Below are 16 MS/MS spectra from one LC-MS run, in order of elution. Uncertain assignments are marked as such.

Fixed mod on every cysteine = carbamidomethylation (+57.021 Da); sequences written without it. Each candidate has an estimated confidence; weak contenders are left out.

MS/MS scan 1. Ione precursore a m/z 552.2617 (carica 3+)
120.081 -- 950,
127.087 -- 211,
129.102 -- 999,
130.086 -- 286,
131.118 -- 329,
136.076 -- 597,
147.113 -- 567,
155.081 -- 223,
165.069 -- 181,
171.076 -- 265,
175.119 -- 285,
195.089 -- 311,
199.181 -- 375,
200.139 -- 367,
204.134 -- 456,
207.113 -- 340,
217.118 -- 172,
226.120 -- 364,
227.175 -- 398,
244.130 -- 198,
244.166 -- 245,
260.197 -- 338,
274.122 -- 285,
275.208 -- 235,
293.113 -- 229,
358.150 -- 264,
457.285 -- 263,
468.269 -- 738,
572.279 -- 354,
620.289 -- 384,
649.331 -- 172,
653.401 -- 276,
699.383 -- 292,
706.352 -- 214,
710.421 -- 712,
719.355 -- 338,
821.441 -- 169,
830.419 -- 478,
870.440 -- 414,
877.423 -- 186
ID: GHYVASSSFVDDDKK (90%)
Assignments: 147.113 y1 +K, 275.208 y2 +K, 620.289 y5 +DDD, 719.355 y6 +V, 195.089 b2 +GH, 358.150 b3 +Y, 129.102 y1-H2O, 130.086 y1-NH3, 244.130 y4-H2O(2+), 120.081 imm(F), 136.076 imm(Y)

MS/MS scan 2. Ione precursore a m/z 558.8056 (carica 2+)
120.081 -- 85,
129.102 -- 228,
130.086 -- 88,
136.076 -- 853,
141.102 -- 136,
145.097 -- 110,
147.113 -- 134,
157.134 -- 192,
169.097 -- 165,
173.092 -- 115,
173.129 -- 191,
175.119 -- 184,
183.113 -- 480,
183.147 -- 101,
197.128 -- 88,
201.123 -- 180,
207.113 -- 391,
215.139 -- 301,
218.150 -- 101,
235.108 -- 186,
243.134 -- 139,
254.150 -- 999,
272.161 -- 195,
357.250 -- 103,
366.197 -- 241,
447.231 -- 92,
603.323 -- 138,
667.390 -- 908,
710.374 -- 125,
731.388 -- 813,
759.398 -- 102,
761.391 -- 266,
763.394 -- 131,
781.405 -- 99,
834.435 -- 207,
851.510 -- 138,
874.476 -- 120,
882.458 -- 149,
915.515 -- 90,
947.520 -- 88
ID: ELLGTGVSGGAR (90%)
Assignments: 175.119 y1 +R, 447.231 y5, 603.323 y7 +GV, 761.391 y9 +GT, 874.476 y10 +L, 243.134 b2 +EL, 215.139 a2

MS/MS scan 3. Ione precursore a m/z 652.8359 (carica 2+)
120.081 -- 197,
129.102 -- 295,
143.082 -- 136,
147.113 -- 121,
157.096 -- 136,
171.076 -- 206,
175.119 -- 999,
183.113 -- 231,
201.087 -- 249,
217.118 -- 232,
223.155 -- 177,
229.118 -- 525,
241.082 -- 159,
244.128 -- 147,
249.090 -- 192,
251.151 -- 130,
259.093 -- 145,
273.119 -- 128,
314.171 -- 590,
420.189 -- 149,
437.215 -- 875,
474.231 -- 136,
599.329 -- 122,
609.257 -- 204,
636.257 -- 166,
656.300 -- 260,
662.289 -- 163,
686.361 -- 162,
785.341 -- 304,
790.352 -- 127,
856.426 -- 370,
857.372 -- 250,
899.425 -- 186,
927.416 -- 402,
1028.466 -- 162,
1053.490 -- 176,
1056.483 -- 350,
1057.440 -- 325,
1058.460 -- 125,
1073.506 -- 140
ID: TM[+15.9949]SLGLSHSLSR (90%)
Assignments: 175.119 y1 +R, 599.329 y5, 686.361 y6 +S, 249.090 b2 +TM[+15.9949]

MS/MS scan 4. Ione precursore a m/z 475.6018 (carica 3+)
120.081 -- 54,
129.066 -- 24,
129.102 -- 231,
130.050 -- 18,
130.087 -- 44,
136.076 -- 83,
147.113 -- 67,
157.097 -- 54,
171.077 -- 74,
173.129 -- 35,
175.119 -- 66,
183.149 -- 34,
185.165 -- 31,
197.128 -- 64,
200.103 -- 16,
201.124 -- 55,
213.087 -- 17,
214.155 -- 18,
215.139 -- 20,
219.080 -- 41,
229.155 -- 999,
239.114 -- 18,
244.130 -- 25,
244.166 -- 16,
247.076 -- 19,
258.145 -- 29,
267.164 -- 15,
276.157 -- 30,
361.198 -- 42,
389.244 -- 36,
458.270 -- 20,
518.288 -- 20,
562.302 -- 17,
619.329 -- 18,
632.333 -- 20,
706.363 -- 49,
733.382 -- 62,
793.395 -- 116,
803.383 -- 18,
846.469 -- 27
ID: QIVTHITNETLR (90%)
Assignments: 175.119 y1 +R, 389.244 y3 +TL, 518.288 y4 +E, 632.333 y5 +N, 733.382 y6 +T, 846.469 y7 +I, 562.302 b5-NH3, 214.155 a2

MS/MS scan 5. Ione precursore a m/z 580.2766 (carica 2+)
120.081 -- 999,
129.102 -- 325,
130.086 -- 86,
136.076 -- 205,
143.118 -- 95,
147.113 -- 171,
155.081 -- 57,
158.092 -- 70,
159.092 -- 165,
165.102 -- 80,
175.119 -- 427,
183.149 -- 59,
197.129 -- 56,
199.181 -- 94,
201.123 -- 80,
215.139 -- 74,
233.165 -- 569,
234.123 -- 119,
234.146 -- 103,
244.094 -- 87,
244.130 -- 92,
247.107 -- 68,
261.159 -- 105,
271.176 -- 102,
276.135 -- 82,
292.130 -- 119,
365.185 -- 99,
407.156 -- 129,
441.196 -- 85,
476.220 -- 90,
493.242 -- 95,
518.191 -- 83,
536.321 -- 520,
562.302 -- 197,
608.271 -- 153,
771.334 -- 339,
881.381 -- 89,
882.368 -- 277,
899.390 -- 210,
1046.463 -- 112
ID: LFQYDQMSK (99%)
Assignments: 147.113 y1 +K, 234.146 y2 +S, 365.185 y3 +M, 493.242 y4 +Q, 608.271 y5 +D, 771.334 y6 +Y, 899.390 y7 +Q, 1046.463 y8 +F, 261.159 b2 +LF, 129.102 y1-H2O, 130.086 y1-NH3, 476.220 y4-NH3, 881.381 y7-H2O, 882.368 y7-NH3, 441.196 y7-H2O(2+), 233.165 a2, 244.094 int(DQ), 276.135 int(FQ), 292.130 int(QY), 407.156 int(QYD), 120.081 imm(F), 136.076 imm(Y)

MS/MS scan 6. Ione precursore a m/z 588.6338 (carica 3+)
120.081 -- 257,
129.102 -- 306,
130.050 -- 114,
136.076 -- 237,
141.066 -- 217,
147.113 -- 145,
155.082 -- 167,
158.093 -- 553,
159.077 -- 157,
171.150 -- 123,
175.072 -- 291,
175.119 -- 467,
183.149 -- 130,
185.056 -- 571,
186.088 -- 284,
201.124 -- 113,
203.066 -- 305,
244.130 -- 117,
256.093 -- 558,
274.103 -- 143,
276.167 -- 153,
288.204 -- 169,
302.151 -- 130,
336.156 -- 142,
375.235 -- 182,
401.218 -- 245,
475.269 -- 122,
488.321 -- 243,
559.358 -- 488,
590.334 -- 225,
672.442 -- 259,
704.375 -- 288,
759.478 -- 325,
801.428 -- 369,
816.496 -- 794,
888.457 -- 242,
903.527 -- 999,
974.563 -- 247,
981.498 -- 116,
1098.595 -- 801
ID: NANAASHPLSPPTSPFR (90%)
Assignments: 175.119 y1 +R, 704.375 y6, 801.428 y7 +P, 401.218 y7(2+), 888.457 y8 +S, 1098.595 y10 +PL, 186.088 b2 +NA, 158.093 a2, 120.081 imm(F)

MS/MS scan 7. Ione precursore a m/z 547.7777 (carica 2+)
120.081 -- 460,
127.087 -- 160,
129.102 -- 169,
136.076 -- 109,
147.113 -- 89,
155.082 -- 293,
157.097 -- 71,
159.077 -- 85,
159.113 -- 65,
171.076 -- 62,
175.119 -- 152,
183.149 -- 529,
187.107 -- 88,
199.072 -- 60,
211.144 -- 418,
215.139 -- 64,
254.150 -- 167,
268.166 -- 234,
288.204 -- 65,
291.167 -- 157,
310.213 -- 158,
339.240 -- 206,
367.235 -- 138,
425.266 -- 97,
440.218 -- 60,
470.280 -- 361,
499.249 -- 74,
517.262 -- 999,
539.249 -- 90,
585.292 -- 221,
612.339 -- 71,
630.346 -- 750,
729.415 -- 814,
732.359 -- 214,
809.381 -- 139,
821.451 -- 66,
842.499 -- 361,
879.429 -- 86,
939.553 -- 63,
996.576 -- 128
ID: VSVSDVDFAR (90%)
Assignments: 175.119 y1 +R, 809.381 y7, 187.107 b2 +VS, 268.166 b3-H2O, 159.113 a2, 120.081 imm(F)

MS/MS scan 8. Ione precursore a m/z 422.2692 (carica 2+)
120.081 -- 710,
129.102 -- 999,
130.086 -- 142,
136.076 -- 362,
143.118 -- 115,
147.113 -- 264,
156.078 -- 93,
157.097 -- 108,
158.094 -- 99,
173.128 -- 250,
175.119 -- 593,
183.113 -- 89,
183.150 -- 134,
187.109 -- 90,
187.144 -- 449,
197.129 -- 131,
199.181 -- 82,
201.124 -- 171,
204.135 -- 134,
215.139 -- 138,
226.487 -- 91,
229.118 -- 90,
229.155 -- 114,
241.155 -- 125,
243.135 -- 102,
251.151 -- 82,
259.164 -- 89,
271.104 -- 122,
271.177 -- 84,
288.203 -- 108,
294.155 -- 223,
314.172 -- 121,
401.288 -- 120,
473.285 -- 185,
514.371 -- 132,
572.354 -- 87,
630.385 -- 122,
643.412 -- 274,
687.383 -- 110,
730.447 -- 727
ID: LSEIRLL (30%) or LSELRIL (30%) or LSELRLL (30%)
Leucine and isoleucine cannot be told apart here.
Assignments for the first candidate: 401.288 y3 +RLL, 514.371 y4 +I, 643.412 y5 +E, 730.447 y6 +S, 201.124 b2 +LS, 183.113 b2-H2O, 173.128 a2

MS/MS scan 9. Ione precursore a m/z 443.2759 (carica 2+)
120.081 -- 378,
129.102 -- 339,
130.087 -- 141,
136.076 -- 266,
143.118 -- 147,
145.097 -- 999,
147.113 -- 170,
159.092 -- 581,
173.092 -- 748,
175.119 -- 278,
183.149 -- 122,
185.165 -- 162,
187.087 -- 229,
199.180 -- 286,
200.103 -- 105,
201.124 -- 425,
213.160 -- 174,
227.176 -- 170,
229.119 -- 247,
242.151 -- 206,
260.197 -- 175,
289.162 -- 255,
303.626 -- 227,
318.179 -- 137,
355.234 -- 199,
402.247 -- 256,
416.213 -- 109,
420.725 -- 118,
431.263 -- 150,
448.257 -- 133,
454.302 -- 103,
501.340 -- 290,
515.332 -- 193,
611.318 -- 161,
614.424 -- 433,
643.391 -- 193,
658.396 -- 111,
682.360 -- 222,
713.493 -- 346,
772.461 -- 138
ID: IDLILNGK (90%)
Assignments: 147.113 y1 +K, 318.179 y3 +NG, 431.263 y4 +L, 772.461 y7 +DLI, 229.119 b2 +ID, 129.102 y1-H2O, 130.087 y1-NH3, 201.124 a2

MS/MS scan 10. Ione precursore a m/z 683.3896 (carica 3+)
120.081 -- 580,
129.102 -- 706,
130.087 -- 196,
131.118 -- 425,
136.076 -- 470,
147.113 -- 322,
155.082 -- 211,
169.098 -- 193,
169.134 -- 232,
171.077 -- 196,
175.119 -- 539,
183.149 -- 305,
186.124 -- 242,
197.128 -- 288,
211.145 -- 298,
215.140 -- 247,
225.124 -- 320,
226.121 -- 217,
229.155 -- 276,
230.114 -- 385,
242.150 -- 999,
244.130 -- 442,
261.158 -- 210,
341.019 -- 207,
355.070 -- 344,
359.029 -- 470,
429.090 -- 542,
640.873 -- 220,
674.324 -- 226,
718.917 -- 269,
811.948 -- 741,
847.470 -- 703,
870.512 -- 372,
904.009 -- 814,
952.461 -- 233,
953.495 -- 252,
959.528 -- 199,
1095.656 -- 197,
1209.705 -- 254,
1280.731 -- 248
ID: IQLAGEGVAGGPKPTPLSVTR (90%)
Assignments: 175.119 y1 +R, 870.512 y8, 1095.656 y10 +PK, 1209.705 y12 +GG, 1280.731 y13 +A, 640.873 y13(2+), 718.917 y15(2+) +GV, 811.948 y17(2+) +GE, 847.470 y18(2+) +A, 904.009 y19(2+) +L, 242.150 b2 +IQ, 953.495 b11, 959.528 y20-NH3(2+), 225.124 b2-NH3, 155.082 int(GP), 183.149 int(PL-CO), 211.145 int(PL)

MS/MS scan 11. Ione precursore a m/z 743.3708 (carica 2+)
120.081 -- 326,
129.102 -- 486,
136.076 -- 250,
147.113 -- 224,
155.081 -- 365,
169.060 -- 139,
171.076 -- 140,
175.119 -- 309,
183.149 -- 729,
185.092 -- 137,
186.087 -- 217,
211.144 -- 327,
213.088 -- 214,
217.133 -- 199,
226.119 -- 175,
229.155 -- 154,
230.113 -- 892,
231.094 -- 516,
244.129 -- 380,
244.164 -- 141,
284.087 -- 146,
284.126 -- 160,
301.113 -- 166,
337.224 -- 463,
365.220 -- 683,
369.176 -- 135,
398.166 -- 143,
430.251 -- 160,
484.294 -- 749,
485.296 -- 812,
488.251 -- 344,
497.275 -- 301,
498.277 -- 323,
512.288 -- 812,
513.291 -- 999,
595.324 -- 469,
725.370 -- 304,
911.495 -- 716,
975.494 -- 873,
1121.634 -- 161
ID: GQDPIPLDTM[+15.9949]NLR (90%)
Assignments: 175.119 y1 +R, 975.494 y8, 488.251 y8(2+), 186.087 b2 +GQ, 301.113 b3 +D, 398.166 b4 +P, 911.495 y8-CH4SO, 1121.634 y10-CH4SO, 169.060 b2-NH3, 284.087 b3-NH3

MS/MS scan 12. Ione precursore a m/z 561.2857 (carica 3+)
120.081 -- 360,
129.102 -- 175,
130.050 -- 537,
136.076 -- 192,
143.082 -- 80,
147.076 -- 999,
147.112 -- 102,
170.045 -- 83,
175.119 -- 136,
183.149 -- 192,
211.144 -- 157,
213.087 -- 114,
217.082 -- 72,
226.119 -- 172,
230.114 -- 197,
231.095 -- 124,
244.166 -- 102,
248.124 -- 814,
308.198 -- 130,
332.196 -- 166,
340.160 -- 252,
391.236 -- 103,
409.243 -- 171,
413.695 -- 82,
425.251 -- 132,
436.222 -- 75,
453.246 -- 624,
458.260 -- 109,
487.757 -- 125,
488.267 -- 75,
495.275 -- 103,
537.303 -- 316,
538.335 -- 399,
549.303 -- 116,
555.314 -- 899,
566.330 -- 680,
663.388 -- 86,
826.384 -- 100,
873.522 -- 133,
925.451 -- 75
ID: AAQLLEMVHQGEEAR (90%)
Assignments: 175.119 y1 +R, 826.384 y7, 413.695 y7(2+), 925.451 y8 +V, 143.082 b2 +AA

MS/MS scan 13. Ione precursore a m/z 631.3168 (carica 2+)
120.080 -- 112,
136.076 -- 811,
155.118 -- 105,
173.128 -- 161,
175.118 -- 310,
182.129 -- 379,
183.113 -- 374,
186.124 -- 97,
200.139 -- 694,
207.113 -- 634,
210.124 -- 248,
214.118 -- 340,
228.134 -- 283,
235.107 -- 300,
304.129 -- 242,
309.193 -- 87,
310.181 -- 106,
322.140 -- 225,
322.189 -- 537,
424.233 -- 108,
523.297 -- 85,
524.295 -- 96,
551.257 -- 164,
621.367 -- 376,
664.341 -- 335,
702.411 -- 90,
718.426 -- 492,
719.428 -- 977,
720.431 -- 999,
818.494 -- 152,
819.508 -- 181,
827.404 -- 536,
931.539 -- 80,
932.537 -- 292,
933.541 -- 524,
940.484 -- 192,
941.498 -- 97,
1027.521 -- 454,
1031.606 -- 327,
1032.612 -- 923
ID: AYSLYLNDFR (99%)
Assignments: 175.118 y1 +R, 322.189 y2 +F, 551.257 y4 +ND, 664.341 y5 +L, 827.404 y6 +Y, 940.484 y7 +L, 1027.521 y8 +S, 235.107 b2 +AY, 322.140 b3 +S, 304.129 b3-H2O, 207.113 a2, 120.080 imm(F), 136.076 imm(Y)

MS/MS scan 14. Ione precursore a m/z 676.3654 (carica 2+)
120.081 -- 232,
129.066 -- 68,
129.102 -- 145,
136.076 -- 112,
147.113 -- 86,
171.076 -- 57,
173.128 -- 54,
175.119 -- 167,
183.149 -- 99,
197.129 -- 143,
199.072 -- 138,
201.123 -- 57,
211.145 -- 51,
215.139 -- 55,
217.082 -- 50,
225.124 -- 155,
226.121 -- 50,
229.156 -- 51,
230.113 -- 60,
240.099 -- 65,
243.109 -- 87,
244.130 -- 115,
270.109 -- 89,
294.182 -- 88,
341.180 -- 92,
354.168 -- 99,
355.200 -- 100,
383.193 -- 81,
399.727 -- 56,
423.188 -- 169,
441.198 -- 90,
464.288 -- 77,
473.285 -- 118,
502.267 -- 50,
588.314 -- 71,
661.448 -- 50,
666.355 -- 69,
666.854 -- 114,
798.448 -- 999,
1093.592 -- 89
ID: [-17.0265]-QLESIPIDAQVR (99%)
Assignments: 175.119 y1 +R, 473.285 y4 +AQV, 588.314 y5 +D, 798.448 y7 +PI, 399.727 y7(2+), 225.124 b2 +[-17.0265]-QL, 354.168 b3 +E, 441.198 b4 +S, 423.188 b4-H2O, 197.129 a2, 173.128 int(SI-CO), 183.149 int(IP-CO), 199.072 int(ES-H2O), 201.123 int(SI), 211.145 int(IP), 217.082 int(ES)

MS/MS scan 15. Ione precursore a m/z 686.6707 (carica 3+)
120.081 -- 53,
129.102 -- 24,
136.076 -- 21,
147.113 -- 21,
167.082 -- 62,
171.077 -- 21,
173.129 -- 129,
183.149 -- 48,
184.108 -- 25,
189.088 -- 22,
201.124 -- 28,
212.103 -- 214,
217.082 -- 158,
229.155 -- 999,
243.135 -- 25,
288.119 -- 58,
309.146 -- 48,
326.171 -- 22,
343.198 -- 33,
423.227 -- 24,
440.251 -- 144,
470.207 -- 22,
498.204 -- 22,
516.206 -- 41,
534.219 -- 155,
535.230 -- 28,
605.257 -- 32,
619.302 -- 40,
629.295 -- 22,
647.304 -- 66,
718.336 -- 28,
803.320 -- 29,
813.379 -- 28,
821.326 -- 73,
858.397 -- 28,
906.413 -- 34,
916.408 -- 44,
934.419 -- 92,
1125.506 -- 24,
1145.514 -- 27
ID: SIELFTEISEDKEQFDK (60%) or anything else (40%)
Assignments: 147.113 y1 +K, 1125.506 y9, 201.124 b2 +SI, 129.102 y1-H2O, 173.129 a2, 120.081 imm(F)

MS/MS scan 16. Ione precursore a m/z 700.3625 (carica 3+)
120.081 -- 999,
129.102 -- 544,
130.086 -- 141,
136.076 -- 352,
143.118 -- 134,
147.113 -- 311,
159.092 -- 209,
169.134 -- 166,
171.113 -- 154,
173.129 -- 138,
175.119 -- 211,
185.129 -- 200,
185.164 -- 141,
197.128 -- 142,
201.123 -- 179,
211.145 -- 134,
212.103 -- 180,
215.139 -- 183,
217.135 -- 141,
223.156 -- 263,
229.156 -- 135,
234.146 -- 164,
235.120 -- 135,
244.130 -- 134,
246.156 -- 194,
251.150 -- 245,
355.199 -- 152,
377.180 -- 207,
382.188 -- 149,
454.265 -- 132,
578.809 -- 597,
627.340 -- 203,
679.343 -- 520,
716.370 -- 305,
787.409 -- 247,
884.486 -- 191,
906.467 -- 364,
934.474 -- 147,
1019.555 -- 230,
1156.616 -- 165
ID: IGLLDTHACLAFAGLNADAR (90%)
Assignments: 175.119 y1 +R, 246.156 y2 +A, 716.370 y7, 787.409 y8 +A, 934.474 y9 +F, 171.113 b2 +IG, 143.118 a2, 120.081 imm(F)

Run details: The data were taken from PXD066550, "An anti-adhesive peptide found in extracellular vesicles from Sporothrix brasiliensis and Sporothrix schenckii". Source organism: Sporothrix sp. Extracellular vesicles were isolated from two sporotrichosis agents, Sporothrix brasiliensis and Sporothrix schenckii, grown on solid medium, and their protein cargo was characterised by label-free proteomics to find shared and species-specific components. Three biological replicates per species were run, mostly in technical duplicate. Proteins were subjected to digestion with trypsin. Instrument: Orbitrap Exploris 480 (fragmentation by HCD).